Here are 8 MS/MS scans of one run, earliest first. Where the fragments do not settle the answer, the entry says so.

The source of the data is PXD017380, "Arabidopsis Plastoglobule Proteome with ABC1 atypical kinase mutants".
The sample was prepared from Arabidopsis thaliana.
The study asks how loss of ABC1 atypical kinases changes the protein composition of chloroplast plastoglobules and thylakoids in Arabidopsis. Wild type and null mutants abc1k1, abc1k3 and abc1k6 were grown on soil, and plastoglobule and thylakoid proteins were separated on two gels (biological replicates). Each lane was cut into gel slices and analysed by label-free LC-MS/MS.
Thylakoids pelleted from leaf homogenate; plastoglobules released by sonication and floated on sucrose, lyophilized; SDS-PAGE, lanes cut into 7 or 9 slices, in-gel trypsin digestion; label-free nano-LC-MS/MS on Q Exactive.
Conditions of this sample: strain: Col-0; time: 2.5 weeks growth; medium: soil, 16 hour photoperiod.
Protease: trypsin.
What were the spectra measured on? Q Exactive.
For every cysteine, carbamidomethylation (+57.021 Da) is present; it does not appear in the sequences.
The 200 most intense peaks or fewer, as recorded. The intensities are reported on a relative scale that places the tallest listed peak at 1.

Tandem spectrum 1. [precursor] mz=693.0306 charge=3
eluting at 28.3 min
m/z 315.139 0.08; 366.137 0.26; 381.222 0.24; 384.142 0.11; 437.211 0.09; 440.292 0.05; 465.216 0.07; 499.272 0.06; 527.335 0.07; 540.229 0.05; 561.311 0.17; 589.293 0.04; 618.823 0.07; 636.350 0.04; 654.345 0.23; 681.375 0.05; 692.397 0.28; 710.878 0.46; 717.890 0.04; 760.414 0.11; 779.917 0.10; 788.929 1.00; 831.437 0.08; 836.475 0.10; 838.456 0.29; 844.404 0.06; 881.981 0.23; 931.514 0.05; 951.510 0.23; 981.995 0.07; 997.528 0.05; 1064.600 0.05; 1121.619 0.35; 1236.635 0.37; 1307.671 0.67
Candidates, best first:
1) EGQSVGVIADGIDKNGK(+27.99)PHK [50%]
2) EGQSVGVIADGIDK(+27.99)NGKPHK [35%]
Positional isomers that this scan does not fully resolve.
Peak identities, taking the likeliest candidate:
  788.93 y15++
  1307.67 y12
  710.88 y13++
  1236.64 y11
  1121.62 y10
  838.46 y16++
  381.22 y3
  654.35 y12++
  951.51 y8
  881.98 y17++
  561.31 y10++
  760.41 y14++
  836.48 y7
  779.92 y15-H2O++
  618.82 y11++
  1064.60 y9

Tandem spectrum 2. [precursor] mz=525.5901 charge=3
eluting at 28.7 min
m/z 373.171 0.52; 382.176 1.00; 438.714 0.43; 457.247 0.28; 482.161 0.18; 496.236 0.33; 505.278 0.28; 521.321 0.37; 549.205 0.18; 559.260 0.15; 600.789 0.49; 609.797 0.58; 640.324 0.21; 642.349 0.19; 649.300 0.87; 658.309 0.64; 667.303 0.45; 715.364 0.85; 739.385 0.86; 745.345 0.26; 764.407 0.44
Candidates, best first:
1) GALDGGLDIPHSDKR with an aluminium ion in place of three protons (+23.958 Da) (unlocalised) [40%]
Peak identities:
  382.18 y6++
  658.31 y12-H2O++
  609.80 y11++
  373.17 y6-H2O++
  600.79 y11-H2O++
  667.30 y12++
  438.71 y7++
  496.24 y8++
  745.35 y6-H2O

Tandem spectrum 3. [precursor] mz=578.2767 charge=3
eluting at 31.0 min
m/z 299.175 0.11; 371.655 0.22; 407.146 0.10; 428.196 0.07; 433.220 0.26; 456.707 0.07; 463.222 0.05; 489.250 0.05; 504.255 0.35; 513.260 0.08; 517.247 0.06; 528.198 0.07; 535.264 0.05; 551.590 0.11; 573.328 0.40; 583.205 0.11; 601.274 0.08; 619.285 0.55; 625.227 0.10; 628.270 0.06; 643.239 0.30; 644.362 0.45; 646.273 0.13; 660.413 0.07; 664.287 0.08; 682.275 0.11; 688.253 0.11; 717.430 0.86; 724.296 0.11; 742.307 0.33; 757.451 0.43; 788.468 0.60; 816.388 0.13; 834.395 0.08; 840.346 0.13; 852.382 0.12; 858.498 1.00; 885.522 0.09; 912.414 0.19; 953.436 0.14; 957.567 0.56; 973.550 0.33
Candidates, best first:
1) EKGGYEITIVDASNGR, carrying an aluminium ion in place of three protons (+23.958 Da) at an undetermined site [40%]
Peak identities:
  504.26 y5
  742.31 y7
  643.24 y6
  433.22 y4
  371.66 y7++
  646.27 b6-H2O
  724.30 y7-H2O
  625.23 y6-H2O
  664.29 b6
  428.20 y8++
  517.25 b5-H2O
  463.22 int(GYEI)
  535.26 y10++

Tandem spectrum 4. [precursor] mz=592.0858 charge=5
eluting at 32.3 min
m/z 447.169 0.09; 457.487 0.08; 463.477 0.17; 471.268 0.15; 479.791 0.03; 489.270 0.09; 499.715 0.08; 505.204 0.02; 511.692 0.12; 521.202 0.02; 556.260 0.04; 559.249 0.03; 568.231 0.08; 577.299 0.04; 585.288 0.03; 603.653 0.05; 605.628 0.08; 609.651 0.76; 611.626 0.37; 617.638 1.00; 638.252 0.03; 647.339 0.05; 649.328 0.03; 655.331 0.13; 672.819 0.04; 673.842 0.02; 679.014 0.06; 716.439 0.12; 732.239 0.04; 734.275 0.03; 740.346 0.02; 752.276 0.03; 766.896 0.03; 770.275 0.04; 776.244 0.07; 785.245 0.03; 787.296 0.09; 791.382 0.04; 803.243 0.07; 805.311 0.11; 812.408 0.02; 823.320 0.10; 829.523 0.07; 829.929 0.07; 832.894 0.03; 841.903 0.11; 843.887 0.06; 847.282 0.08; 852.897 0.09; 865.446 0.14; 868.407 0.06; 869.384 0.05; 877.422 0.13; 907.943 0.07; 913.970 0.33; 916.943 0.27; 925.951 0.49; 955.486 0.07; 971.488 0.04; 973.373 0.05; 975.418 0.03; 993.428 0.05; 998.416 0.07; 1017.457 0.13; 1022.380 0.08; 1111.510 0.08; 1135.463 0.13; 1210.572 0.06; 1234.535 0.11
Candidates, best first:
1) GGSTGYDNAVALPAGGRGDEEELVKENVK with an aluminium ion in place of three protons (+23.958 Da); the site is not settled [40%]
Peak identities:
  617.64 y17+++
  925.95 y17++
  916.94 y17-H2O++
  471.27 y8-NH3++
  655.33 y18+++
  877.42 y16++
  716.44 y6
  805.31 b9-H2O
  841.90 y15++
  823.32 b9
  489.27 y4
  829.52 y7
  679.01 y19+++
  868.41 y16-H2O++
  993.43 b11
  832.89 y15-H2O++
  975.42 b11-H2O
  752.28 b8
  479.79 y8++
  734.28 b8-H2O
  638.25 b7
  585.29 y16+++
  505.20 b6-H2O

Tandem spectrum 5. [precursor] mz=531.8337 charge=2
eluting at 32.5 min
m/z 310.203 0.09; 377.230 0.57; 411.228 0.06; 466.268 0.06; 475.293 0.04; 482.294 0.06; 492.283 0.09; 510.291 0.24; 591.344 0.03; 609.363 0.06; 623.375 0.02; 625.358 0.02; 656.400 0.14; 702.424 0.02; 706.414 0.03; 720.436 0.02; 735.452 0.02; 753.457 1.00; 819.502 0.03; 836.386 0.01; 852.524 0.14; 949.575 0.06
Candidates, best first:
1) LPVPP(+15.99)VTVPK [70%]
Peak identities:
  753.46 y7
  377.23 y7++
  852.52 y8
  656.40 y6
  949.58 y9
  411.23 int(PP(+15.99)VT)
  475.29 y9++
  819.50 b8
  720.44 b7
  735.45 y7-H2O
  702.42 b7-H2O

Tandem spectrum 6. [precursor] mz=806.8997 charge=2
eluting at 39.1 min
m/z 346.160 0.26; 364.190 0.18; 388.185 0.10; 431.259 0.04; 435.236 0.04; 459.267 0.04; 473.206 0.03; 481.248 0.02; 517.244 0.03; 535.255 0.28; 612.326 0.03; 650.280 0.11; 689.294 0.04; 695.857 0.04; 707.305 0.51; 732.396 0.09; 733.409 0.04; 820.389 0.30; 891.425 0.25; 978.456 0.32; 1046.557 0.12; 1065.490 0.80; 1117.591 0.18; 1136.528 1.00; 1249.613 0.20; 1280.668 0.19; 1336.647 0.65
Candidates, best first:
1) LYSIASSAIGDFGD(-18.01)SK [65%]
2) LYSIASSAIGDFGDS(-18.01)K [20%]
Positional isomers that this scan does not fully resolve.
Peak identities, taking the likeliest candidate:
  1136.53 y12
  1065.49 y11
  1336.65 y14
  707.31 y7
  978.46 y10
  820.39 y8
  535.26 y5
  891.43 y9
  1249.61 y13
  364.19 b3
  650.28 y6
  388.19 y4
  689.29 y7-H2O
  459.27 b4-H2O
  517.24 y5-H2O

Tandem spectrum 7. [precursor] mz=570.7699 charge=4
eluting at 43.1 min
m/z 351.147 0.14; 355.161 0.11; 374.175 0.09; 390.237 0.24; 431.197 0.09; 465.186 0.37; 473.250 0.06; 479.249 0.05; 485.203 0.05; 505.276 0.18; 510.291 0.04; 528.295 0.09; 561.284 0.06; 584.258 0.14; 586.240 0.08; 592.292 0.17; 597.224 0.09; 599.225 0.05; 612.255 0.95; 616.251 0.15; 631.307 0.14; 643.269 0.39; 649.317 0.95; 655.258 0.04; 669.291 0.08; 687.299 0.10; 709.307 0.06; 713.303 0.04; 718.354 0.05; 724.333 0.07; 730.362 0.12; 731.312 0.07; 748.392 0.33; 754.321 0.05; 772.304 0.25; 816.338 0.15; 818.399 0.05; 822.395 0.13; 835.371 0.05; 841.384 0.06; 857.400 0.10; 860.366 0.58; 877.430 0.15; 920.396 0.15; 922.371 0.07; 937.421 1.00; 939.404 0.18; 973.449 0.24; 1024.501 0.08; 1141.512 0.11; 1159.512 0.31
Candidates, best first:
1) LTYTLDEIEGPFEVGSDGSVK and an aluminium ion in place of three protons (+23.958 Da), position not fixed by the fragments [90%]
Peak identities:
  649.32 y7
  860.37 b7
  748.39 y8
  1159.51 b10
  973.45 b8
  390.24 y4
  592.29 y6
  877.43 y9
  631.31 y7-H2O
  730.36 y8-H2O
  1141.51 b10-H2O
  431.20 int(EGPF)
  374.18 int(PFE)
  1024.50 y10
  731.31 b6
  561.28 y11++
  479.25 b4
  713.30 b6-H2O

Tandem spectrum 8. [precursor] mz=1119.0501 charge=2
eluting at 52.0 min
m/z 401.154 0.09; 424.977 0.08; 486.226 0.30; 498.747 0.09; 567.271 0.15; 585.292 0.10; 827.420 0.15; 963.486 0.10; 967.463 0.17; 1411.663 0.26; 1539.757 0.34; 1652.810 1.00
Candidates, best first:
1) N(+0.98)GLEAVIESDLQGLTEYEQK [85%]
Mods: deamidation on N1; Calculated monoisotopic mass: 2236.0747 Da; Bond coverage: 5 of 19; Order taken from the database: N1-A5, I7-E8, S9-Q12, G13-E16, Y17-K20
Peak identities:
  1652.81 y14
  486.23 b5
  967.46 y8
  827.42 b8
  567.27 y4
  585.29 b6